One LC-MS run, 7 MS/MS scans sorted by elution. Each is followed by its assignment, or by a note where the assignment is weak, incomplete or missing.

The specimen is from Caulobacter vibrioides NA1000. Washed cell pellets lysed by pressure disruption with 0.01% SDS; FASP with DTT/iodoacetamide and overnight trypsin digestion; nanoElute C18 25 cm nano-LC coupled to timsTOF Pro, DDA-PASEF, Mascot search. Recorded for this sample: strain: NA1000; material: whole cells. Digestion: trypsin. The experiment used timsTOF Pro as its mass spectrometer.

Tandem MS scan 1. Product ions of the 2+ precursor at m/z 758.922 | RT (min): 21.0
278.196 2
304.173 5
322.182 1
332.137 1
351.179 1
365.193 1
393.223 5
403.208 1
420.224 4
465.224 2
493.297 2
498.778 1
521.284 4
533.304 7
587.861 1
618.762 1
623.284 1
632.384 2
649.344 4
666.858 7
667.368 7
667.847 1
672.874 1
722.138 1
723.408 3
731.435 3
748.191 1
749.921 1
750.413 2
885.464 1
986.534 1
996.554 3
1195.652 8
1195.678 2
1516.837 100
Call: ALHAQGAHVVLSGTR
Confidence: 99%
Intensity explained: 86%; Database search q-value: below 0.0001; Organism: Caulobacter vibrioides
Peak identities:
precursor	1516.837
y12	1195.652
y13(2+)	666.858
y5	533.304
b3-18	304.173
b4	393.223
y4	420.224
b7	649.344
b5	521.284
y10	996.554
y14(2+)	723.408
y7	731.435
precursor-17(2+)	750.413
y6	632.384
b9	885.464
b3	322.182
internal GAHV	365.193
y10(2+)	498.778
precursor-18(2+)	749.921

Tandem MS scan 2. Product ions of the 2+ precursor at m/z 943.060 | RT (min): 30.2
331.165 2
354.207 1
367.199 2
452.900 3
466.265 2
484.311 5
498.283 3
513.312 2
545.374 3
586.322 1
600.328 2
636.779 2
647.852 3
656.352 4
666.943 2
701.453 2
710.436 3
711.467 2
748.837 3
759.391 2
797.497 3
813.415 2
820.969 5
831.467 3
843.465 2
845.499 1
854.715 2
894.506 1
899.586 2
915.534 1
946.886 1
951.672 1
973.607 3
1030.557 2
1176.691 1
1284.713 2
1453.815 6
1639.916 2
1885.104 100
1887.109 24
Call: ILEGVVVSDKGDKTVVVK
Confidence: 90%
Intensity explained: 9%; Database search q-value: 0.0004; Organism: Caulobacter vibrioides
Peak identities:
y16-18(2+)	820.969
y9	973.607
b7	710.436
y5	545.374
b16	1639.916
b9-18	894.506
y8	845.499

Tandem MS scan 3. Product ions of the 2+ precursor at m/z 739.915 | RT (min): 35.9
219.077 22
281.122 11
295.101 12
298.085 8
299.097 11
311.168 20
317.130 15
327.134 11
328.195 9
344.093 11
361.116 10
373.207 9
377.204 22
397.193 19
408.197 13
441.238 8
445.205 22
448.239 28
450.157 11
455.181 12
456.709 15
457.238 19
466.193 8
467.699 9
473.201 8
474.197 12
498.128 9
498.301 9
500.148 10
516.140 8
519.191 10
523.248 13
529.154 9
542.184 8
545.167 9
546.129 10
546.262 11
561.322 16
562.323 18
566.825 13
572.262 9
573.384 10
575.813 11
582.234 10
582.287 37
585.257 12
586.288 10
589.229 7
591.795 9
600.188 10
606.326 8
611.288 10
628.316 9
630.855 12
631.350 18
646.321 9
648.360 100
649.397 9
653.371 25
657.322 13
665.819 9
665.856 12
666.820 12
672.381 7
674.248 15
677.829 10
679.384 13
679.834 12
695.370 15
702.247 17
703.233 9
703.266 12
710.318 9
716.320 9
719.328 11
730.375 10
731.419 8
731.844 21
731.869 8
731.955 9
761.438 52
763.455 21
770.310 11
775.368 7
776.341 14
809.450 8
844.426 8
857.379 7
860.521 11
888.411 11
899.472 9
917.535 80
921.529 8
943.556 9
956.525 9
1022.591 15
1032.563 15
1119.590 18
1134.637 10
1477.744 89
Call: LSQQTLLINYASK
Confidence: 90%
Intensity explained: 11%; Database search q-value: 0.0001; Organism: Caulobacter vibrioides
Peak identities:
y5	582.287
b3-18	311.168
b4	457.238
y11-17(2+)	631.350
y9	1022.591
y6	695.370
y10-18(2+)	566.825
y11-18(2+)	630.855
y8	921.529
Apparently also in the isolation window: DMNSDGVISLAETK (2+, m/z 740.35): b3 361.116, y3 377.204, y4 448.239, y5 561.322, y7 761.438, y11 1119.590

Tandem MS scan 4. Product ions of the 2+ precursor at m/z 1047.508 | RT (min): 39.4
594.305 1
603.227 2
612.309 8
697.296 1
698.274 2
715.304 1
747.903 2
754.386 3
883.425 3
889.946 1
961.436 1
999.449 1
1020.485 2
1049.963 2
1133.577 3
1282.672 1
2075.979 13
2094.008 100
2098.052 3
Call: EWNGDLVFLHEAAPGPADR
Confidence: 90%
Intensity explained: 85%; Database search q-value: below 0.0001; Organism: Caulobacter vibrioides
Peak identities:
precursor	2094.008
y6	612.309
y11	1133.577
y8	754.386
y9	883.425
y10	1020.485
b6-17	698.274
b6	715.304
b8	961.436
y17(2+)	889.946
b6-18	697.296
y6-18	594.305

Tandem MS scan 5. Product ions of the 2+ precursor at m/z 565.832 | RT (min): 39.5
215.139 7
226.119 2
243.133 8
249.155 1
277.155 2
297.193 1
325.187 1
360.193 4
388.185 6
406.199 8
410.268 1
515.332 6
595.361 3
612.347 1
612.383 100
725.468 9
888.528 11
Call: ELYIPGAVLR
Confidence: 90%
Intensity explained: 95%; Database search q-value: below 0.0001; Organism: Caulobacter vibrioides
Peak identities:
y6	612.383
y8	888.528
y7	725.468
b3	406.199
b2	243.133
a2	215.139
b3-18	388.185
y5	515.332
y6-17	595.361
internal PGA	226.119
internal LY	277.155
internal PGAV	325.187

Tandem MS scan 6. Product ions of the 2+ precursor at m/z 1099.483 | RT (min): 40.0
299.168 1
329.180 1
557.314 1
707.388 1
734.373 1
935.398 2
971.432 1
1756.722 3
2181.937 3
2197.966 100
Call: SLGAIGGFC[Carbamidomethyl]VSDHDDFDVMR
Confidence: 60%
Peak identities:
precursor	2197.966
y15	1756.722
y16(2+)	935.398
b4	329.180

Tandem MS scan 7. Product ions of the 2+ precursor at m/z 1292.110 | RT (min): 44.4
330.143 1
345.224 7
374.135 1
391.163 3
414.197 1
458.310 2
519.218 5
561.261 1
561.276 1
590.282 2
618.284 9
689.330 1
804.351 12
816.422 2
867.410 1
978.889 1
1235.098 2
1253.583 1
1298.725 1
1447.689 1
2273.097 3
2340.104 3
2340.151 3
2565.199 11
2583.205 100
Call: DQFQVADPNGQVFSSFDNEIGLR
Confidence: 90%
Intensity explained: 83%; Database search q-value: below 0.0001; Organism: Caulobacter vibrioides
Peak identities:
precursor	2583.205
b7	804.351
b5	618.284
y3	345.224
b4	519.218
b3	391.163
y21	2340.104
y4	458.310
y7	816.422
internal QVAD	414.197
b6	689.330
b3-17	374.135